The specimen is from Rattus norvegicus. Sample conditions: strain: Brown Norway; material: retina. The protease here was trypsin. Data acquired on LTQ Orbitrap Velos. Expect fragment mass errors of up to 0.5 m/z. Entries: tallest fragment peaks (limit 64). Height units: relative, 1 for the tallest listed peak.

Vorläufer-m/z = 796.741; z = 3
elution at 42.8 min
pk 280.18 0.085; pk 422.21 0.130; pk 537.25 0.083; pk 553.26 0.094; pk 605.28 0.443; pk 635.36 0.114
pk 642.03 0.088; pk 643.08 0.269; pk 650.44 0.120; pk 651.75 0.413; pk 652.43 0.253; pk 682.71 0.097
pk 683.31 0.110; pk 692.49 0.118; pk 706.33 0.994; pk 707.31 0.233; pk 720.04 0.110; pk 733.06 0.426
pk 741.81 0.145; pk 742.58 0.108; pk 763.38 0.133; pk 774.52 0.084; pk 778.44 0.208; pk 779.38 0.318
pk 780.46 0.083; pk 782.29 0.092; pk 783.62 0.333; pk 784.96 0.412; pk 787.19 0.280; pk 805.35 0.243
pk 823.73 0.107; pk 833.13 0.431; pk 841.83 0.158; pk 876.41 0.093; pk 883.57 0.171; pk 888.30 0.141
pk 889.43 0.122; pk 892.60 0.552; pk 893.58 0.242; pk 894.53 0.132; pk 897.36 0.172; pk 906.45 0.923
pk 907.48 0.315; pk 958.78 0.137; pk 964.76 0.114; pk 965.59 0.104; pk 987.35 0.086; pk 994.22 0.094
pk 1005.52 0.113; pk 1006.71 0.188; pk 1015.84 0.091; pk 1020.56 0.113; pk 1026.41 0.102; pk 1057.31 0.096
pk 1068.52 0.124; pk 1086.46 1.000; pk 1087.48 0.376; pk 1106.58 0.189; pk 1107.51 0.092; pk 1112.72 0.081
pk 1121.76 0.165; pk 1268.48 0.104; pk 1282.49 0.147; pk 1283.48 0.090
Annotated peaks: 553.26 -> b4 | 605.28 -> y5 | 642.03 -> b11^2 | 651.75 -> y12^2 | 683.31 -> b12-H2O^2 | 692.49 -> b12^2 | 706.33 -> y6 | 707.31 -> y6 M+1 | 733.06 -> b13-H2O^2 | 741.81 -> b13^2 | 783.62 -> b14-H2O^2 | 805.35 -> y7 | 833.13 -> b15-H2O^2 | 876.41 -> b7 | 883.57 -> b16-H2O^2 | 892.60 -> b16^2 | 906.45 -> y8 | 907.48 -> y8 M+1 | 1005.52 -> y9 | 1006.71 -> b18^2 | 1057.31 -> b19^2 | 1068.52 -> b9-H2O | 1086.46 -> b9 | 1087.48 -> b9 M+1 | 1106.58 -> y10 | 1107.51 -> y10 M+1 | 1112.72 -> b20-H2O^2
Candidates: {"EIYFHGEPIPVTVTVTNNTEK": "near certain"}
Molecular formula: C108H166N26O35
Share of listed intensity explained: 61%
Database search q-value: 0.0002
Measured neutral mass: 2387.201 Da
Order not fixed by the main ion series: E1-F4, H5-E7, P8-I9, P10-V11, E20-K21